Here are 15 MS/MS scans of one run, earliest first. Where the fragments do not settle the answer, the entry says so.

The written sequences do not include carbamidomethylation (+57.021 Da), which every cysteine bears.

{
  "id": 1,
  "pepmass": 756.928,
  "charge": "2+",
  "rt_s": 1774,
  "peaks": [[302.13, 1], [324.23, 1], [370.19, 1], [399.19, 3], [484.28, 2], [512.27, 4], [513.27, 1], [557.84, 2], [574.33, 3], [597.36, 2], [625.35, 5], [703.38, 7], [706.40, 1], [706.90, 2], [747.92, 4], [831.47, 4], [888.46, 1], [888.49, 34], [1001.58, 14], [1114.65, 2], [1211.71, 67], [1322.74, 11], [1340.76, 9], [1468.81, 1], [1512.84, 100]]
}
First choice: TAEPLIGKENAITR
Match confidence: 99%
Other contenders: n/a
Marked peaks: 1512.84 is p | 1211.71 is y11 | 888.49 is y8 | 1001.58 is y9 | 1322.74 is y12-H2O | 1340.76 is y12 | 703.38 is y6 | 625.35 is b6 | 747.92 is p-H2O^2 | 512.27 is b5 | 831.47 is y7 | 574.33 is y5 | 399.19 is b4 | 597.36 is y11-H2O^2 | 484.28 is a5 | 557.84 is y10^2 | 706.90 is y13^2 iso1 | 1114.65 is y10 | 302.13 is b3 | 706.40 is y13^2 | 324.23 is int(PLI)

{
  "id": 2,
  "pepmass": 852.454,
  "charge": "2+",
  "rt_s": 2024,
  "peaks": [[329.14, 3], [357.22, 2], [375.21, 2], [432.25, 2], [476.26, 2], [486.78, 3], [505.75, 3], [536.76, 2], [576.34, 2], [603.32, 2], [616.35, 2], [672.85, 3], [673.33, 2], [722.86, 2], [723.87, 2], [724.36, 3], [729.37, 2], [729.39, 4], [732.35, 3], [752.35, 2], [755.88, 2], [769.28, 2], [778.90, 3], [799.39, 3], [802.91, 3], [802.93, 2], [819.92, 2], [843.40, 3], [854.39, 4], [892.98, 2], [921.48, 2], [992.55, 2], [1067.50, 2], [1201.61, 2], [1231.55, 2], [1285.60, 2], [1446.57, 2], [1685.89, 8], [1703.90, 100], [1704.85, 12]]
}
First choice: VFLNEEKNNLAGDIK
Match confidence: 90%
Other contenders: n/a
Marked peaks: 1703.90 is p | 672.85 is y12^2 | 486.78 is y9^2 | 732.35 is b6 | 432.25 is y4 | 729.37 is y13^2 | 357.22 is y3-H2O | 603.32 is b5 | 802.93 is y14^2 | 722.86 is b13^2 | 1201.61 is b10

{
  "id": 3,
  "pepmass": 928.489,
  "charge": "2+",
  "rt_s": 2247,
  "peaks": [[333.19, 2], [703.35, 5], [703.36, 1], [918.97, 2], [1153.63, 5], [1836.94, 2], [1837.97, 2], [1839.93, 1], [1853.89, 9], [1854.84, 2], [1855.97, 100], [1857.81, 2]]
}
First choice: IRNNNVIESIPASDWK
Match confidence: 60%
Other contenders: n/a
Marked peaks: 1855.97 is p | 1153.63 is b10 | 703.35 is y6 | 333.19 is y2

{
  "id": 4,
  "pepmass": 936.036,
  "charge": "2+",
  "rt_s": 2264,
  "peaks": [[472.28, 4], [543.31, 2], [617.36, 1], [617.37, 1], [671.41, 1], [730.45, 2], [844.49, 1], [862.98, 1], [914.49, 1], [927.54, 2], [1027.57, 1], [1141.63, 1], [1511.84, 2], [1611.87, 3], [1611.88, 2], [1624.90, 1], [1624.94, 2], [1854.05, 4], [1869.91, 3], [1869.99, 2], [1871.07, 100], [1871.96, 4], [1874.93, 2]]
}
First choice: VFIKELNLNEKAPDIK
Match confidence: 99%
Other contenders: n/a
Marked peaks: 1871.07 is p | 472.28 is y4 | 1611.87 is b14 | 1511.84 is y13 | 1624.94 is y14 | 543.31 is y5 | 730.45 is b6 | 914.49 is y8 | 862.98 is b15^2 | 617.37 is b5 | 844.49 is b7 | 1141.63 is y10 | 1027.57 is y9 | 671.41 is y6

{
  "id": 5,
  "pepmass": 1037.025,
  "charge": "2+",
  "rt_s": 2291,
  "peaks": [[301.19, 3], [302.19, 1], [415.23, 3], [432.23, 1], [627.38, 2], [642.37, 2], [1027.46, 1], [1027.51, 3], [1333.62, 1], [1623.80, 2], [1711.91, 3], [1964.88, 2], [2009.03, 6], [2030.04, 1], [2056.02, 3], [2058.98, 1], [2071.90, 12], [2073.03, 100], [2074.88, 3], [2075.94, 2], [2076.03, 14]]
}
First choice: M(ox)VDWQDGEEKVIIVGPNK
Match confidence: 60%
Other contenders: n/a
Marked peaks: 2073.03 is p | 415.23 is y4 | 1711.91 is y15 | 627.38 is y6

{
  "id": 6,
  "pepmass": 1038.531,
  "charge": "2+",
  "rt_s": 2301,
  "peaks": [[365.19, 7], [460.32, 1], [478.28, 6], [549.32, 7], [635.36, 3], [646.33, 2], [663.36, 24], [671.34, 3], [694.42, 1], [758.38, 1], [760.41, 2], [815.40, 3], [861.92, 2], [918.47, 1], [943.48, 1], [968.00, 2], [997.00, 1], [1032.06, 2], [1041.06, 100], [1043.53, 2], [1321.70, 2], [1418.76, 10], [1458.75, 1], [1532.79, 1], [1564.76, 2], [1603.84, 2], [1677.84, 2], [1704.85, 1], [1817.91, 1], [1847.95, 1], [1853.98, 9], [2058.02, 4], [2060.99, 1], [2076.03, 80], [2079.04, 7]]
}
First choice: NNGLLTYDEIKGSPYYTK
Match confidence: 90%
Other contenders: n/a
Marked peaks: 2076.03 is p | 671.34 is y5 | 815.40 is y7 | 1677.84 is y14 | 1564.76 is y13 | 1847.95 is y16 | 758.38 is y6 | 943.48 is y8

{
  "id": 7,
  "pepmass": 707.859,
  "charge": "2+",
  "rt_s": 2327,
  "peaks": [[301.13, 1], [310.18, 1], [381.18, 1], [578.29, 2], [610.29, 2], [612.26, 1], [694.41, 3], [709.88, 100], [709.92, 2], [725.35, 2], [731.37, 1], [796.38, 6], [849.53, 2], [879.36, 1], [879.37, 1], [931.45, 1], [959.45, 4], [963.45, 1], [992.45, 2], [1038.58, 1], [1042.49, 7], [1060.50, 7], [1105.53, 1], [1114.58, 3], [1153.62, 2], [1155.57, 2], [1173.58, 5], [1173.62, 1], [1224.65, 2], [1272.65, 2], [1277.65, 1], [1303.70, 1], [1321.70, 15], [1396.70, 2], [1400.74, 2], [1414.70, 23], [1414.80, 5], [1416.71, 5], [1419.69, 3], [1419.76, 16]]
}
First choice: HYFDASTGLLYK
Match confidence: 90%
Other contenders: n/a
Marked peaks: 1414.70 is p | 1114.58 is y10 | 694.41 is y6 | 992.45 is b9 | 1105.53 is b10 | 879.37 is b8 | 1277.65 is y11 | 310.18 is y2 | 301.13 is b2

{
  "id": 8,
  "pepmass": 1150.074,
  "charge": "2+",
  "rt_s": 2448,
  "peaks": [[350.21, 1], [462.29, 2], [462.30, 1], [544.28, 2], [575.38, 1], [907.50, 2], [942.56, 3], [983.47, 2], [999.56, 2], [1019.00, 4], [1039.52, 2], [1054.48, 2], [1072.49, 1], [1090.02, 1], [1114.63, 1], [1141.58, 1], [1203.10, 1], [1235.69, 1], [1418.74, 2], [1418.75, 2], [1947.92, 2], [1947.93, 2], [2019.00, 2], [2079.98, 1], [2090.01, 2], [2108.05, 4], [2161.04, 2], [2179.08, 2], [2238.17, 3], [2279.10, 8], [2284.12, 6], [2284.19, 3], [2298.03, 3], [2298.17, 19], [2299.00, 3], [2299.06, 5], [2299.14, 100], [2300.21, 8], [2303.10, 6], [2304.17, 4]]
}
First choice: TNTINDENGINNGPAAQLITTK
Match confidence: 60%
Other contenders: n/a
Marked peaks: 2299.14 is p | 942.56 is y9 | 544.28 is b5 | 1054.48 is b10-H2O | 462.30 is y4 | 1141.58 is p-NH3^2 | 575.38 is y5 | 1072.49 is b10

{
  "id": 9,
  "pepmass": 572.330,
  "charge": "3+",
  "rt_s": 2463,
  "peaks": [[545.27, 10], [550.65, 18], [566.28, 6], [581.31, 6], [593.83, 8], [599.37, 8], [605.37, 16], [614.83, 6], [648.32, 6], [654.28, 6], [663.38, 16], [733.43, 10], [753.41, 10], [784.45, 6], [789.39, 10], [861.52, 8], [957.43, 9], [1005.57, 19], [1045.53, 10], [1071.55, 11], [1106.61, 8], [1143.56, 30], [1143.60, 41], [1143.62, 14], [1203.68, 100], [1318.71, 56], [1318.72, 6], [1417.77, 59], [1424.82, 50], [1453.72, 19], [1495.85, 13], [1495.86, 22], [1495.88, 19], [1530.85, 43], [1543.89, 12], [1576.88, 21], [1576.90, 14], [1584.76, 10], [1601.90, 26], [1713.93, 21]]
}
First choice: LAIVDPTSGKQPLFTK
Match confidence: 99%
Other contenders: n/a
Marked peaks: 1203.68 is y11 | 1417.77 is y13 | 1318.71 is y12 | 1530.85 is y14 | 1601.90 is y15 | 1005.57 is y9 | 605.37 is y5 | 733.43 is y6 | 861.52 is y7 | 1106.61 is y10 | 593.83 is y11-NH3^2

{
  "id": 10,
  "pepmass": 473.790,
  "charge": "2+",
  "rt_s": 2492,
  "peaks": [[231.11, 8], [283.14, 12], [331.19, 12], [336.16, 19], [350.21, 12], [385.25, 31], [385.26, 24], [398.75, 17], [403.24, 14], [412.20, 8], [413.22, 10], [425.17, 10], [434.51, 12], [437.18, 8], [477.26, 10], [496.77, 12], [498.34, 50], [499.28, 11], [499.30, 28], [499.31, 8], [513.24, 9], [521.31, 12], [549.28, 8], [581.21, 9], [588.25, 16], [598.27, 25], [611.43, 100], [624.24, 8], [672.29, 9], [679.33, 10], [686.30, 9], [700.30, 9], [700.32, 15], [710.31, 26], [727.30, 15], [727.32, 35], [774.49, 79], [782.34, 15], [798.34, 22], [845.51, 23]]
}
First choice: TAYIIPLR
Match confidence: 99%
Other contenders: n/a
Marked peaks: 611.43 is y5 | 774.49 is y6 | 498.34 is y4 | 385.25 is y3 | 845.51 is y7 | 336.16 is b3

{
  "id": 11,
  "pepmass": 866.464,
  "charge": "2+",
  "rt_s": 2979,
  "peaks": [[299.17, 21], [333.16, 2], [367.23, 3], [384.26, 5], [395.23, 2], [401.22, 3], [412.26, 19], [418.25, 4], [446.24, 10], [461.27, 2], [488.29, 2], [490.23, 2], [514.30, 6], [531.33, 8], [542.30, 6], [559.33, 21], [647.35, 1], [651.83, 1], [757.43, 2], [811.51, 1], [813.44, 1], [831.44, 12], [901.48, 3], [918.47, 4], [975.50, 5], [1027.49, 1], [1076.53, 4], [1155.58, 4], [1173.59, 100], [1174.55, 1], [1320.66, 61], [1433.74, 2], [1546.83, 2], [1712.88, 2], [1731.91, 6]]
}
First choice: ANLIFPTGSPSWSNIK
Match confidence: 99%
Other contenders: n/a
Marked peaks: 1173.59 is y11 | 1320.66 is y12 | 559.33 is b5 | 299.17 is b3 | 412.26 is b4 | 831.44 is y7 | 531.33 is a5 | 542.30 is b5-NH3 | 1731.91 is p | 384.26 is a4 | 975.50 is y9 | 1076.53 is y10 | 1155.58 is y11-H2O | 918.47 is y8 | 901.48 is b9 | 395.23 is b4-NH3 | 1546.83 is y14 | 461.27 is y4 | 1433.74 is y13 | 488.29 is int(NLIF) | 757.43 is b7 | 647.35 is y5 | 651.83 is y12-H2O^2

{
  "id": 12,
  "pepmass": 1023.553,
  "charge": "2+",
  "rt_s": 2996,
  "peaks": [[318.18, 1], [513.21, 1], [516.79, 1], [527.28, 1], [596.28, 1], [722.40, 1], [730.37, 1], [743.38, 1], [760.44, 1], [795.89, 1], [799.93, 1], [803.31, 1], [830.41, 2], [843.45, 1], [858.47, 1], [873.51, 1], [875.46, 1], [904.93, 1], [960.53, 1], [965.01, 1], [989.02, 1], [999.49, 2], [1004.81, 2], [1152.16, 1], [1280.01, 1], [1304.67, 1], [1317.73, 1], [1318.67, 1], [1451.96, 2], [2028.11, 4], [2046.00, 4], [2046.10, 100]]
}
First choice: VTVEATEKSDILESLLNGK
Match confidence: 60%
Other contenders: n/a
Marked peaks: 2046.10 is p | 730.37 is b7 | 873.51 is y8 | 743.38 is y7-NH3 | 965.01 is y18-H2O^2 | 318.18 is y3

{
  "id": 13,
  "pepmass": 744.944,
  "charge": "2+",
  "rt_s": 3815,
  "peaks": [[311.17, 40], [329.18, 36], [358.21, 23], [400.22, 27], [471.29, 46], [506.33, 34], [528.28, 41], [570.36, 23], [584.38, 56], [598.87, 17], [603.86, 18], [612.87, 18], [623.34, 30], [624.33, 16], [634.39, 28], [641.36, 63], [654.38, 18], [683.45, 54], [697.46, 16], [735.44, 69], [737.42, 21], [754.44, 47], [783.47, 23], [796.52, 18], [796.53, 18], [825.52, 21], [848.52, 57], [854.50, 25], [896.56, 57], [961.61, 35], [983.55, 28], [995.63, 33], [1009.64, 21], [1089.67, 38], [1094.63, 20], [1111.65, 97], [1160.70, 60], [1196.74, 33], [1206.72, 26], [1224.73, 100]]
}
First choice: NTIAQILTQKLVF
Match confidence: 99%
Other contenders: n/a
Marked peaks: 1224.73 is b11 | 1111.65 is b10 | 735.44 is y6 | 641.36 is b6 | 1160.70 is y10 | 848.52 is y7 | 754.44 is b7 | 471.29 is int(LTQK) | 528.28 is b5 | 311.17 is b3-H2O | 1089.67 is y9 | 329.18 is b3 | 961.61 is y8 | 506.33 is y4 | 1196.74 is a11 | 634.39 is y5 | 983.55 is b9 | 400.22 is b4 | 1206.72 is b11-H2O | 358.21 is int(TQK) | 737.42 is b7-NH3 | 1094.63 is b10-NH3 | 603.86 is b11-H2O^2 | 612.87 is b11^2 | 624.33 is b6-NH3

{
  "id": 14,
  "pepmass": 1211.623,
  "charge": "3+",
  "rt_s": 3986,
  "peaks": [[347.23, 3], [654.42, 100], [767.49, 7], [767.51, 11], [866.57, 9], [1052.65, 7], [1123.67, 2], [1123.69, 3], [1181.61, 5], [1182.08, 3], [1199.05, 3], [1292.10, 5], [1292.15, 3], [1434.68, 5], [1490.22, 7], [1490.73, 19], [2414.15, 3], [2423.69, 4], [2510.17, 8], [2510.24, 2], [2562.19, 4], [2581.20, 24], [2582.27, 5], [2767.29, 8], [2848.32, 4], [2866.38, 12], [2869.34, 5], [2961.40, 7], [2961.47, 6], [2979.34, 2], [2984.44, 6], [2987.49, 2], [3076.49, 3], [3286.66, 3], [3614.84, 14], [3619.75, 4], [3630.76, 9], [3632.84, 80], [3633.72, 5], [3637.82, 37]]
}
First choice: KVLSTTENADTYYVYNEYNQLAWVIPPLLSK
Match confidence: 90%
Other contenders: n/a
Marked peaks: 654.42 is y6 | 3632.84 is p | 2581.20 is b22 | 2866.38 is b24 | 767.51 is y7 | 866.57 is y8 | 2510.17 is b21 | 2767.29 is b23 | 1052.65 is y9 | 1490.22 is b25^2 | 2961.40 is b25-H2O | 2848.32 is b24-H2O | 347.23 is y3 | 3286.66 is b28 | 3076.49 is b26 | 1199.05 is b20^2 | 1123.69 is y10

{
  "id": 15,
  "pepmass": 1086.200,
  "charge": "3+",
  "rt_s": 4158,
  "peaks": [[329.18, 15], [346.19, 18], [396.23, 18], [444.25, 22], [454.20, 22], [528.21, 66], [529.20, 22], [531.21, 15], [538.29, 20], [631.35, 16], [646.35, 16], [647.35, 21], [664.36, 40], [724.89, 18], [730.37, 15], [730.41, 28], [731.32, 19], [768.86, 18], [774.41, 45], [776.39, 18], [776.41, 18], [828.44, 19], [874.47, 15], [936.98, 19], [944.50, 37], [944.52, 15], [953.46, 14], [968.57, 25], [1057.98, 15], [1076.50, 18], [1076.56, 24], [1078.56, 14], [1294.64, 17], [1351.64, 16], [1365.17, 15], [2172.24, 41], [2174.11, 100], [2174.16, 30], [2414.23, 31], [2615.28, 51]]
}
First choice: (pyro)-QTNAMISNSFIHTFQEFGIYAVESIVNGR
Match confidence: 60%
Other contenders: n/a
Marked peaks: 2615.28 is y23 | 774.41 is y7 | 2414.23 is y21 | 529.20 is b5 | 346.19 is y3 | 944.52 is y9

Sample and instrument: The sample was obtained from Chryseobacterium nematophagum. Conditions of this sample: material: culture supernatant (secreted proteins); genotype: wild type; time: overnight culture; extract: TCA precipitation. Enzyme used for proteolysis: trypsin. Spectrometer: timsTOF HT.